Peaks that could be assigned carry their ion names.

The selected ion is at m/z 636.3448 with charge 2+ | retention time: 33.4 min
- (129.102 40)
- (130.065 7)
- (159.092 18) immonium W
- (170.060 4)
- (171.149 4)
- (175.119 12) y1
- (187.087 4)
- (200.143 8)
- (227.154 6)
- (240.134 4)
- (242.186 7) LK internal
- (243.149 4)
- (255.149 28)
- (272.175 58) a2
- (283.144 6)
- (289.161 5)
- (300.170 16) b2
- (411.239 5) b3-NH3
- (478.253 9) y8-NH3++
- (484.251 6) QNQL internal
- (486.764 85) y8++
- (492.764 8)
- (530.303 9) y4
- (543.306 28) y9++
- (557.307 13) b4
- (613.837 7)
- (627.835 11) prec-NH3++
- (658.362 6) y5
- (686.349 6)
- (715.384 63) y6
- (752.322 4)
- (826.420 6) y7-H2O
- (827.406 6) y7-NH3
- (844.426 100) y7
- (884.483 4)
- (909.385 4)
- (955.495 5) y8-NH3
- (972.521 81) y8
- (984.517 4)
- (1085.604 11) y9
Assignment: WLKEGQNQLR
How sure: 99%
Modified residues: none
Chemical formula: C56H90N18O16
Calculated mass: 1270.6782 Da
Mass error: -2.5 ppm
Explained intensity: 78%
Bond coverage: 7 of 9
From protein: Amyloid beta precursor protein binding family B member 1 (APBB1, O00213)
Residues: 69-78
Taxon: Homo sapiens
Measured neutral mass: 1270.675 Da
Residues the ladder does not order: N7-L9

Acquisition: This sample is of Homo sapiens origin. Digestion enzyme: trypsin. Fragment ions were generated by HCD.